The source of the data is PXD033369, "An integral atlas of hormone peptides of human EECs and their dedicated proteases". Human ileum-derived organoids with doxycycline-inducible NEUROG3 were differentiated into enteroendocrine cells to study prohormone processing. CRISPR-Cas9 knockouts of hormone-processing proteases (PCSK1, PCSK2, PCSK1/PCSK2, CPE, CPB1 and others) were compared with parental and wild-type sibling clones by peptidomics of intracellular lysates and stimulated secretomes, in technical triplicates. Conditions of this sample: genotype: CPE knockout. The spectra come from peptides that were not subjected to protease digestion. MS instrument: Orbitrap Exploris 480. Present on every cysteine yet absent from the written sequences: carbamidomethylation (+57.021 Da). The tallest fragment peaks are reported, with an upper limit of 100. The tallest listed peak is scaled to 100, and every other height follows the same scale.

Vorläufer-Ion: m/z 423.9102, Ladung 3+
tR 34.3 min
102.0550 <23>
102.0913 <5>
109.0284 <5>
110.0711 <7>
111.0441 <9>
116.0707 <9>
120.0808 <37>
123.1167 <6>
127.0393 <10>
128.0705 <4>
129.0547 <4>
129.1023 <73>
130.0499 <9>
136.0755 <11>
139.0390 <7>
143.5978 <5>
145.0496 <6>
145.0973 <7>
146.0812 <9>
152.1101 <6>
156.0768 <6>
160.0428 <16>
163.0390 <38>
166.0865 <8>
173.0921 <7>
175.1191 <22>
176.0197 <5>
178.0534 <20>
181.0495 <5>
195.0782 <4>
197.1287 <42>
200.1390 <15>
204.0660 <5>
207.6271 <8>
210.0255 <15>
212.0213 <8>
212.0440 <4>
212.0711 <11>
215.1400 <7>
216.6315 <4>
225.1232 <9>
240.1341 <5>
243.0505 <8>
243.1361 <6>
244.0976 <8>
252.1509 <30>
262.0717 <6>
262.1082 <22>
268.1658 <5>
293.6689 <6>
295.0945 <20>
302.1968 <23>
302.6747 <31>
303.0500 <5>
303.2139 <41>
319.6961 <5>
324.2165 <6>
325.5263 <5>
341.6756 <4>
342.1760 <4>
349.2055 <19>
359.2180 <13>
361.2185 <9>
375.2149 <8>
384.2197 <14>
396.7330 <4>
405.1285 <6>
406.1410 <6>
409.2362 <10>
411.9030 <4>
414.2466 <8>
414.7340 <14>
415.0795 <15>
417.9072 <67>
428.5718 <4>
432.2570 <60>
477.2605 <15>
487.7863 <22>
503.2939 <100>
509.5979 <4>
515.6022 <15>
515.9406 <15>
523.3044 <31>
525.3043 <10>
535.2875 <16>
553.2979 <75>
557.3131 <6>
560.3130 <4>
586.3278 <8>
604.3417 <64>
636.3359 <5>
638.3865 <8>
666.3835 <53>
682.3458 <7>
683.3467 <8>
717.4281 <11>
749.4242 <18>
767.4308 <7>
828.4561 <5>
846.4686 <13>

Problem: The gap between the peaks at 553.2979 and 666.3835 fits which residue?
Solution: Subtraction gives 113.0856, which matches the residue mass of leucine or isoleucine (L/I) (113.0841).

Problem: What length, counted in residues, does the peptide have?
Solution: 11 residues in total.

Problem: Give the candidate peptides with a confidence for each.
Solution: {"[-17.0265]-QLAKELTAEKR": "very strong"}

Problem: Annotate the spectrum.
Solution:
y1 175.1191
y2 303.2139
y2++ 152.1101
y3 432.2570
y3++ 216.6315
y4 503.2939
y4++ 252.1509
y5 604.3417
y5++ 302.6747
y6 717.4281
y6++ 359.2180
y7 846.4686
y8++ 487.7863
y8+++ 325.5263
y9++ 523.3044
y9+++ 349.2055
b2 225.1232
b5 553.2979
b6 666.3835
b7 767.4308
b7++ 384.2197
y2-NH3++ 143.5978
y3-H2O 414.2466
y3-H2O++ 207.6271
y5-H2O 586.3278
y5-H2O++ 293.6689
y7-H2O 828.4561
y7-H2O++ 414.7340
b5-H2O 535.2875
b7-H2O 749.4242
b7-H2O++ 375.2149
a2 197.1287
a3 268.1658
a5 525.3043
a6 638.3865
p-H2O+++ 417.9072
int(TA-CO) 145.0973
int(TA) 173.0921
int(AK) 200.1390
int(LT) 215.1400
int(EL) 243.1361
imm E 102.0550